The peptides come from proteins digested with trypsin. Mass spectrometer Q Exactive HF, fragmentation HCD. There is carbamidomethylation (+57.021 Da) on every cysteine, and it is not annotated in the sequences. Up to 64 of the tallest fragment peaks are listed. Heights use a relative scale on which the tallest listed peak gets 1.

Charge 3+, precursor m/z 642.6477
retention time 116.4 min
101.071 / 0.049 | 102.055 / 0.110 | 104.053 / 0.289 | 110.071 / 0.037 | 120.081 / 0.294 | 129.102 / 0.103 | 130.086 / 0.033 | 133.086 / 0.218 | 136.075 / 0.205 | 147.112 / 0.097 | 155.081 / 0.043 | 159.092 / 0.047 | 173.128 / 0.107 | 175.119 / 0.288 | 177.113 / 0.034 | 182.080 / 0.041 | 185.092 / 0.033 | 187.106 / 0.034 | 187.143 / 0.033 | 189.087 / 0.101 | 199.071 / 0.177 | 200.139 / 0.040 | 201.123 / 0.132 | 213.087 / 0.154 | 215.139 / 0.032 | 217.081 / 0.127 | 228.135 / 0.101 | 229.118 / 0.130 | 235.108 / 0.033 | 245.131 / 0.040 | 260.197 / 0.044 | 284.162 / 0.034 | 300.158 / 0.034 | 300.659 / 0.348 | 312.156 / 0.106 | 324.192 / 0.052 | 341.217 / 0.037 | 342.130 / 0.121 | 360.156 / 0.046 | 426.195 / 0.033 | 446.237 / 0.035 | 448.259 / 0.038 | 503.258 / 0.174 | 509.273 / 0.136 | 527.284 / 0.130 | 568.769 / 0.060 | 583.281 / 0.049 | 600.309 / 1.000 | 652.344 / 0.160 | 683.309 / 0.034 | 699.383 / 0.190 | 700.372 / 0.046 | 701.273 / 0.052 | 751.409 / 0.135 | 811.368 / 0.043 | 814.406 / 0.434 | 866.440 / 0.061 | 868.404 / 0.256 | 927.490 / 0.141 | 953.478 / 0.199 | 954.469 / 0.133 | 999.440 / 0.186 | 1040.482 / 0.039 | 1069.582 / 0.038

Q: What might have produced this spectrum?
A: {"QVLADPDEMIDVPGVGDR": 0.99}

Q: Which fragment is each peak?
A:
m/z 101.07: a1
m/z 102.06: immonium E
m/z 104.05: immonium M
m/z 155.08: PG internal
m/z 175.12: y1
m/z 185.09: DP-CO internal
m/z 200.14: a2
m/z 201.12: ID-CO internal
m/z 213.09: DP internal
m/z 228.14: b2
m/z 229.12: ID internal
m/z 245.13: MI internal
m/z 300.16: LAD internal
m/z 300.66: y6(2+)
m/z 312.16: DVP internal
m/z 324.19: b3-NH3
m/z 341.22: b3
m/z 342.13: PDE internal
m/z 446.24: y4
m/z 503.26: y5
m/z 509.27: b5-H2O
m/z 527.28: b5
m/z 583.28: y6-NH3
m/z 600.31: y6
m/z 699.38: y7
m/z 814.41: y8
m/z 868.40: b8
m/z 927.49: y9
m/z 999.44: b9

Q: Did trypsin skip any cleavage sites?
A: Missed cleavages: none.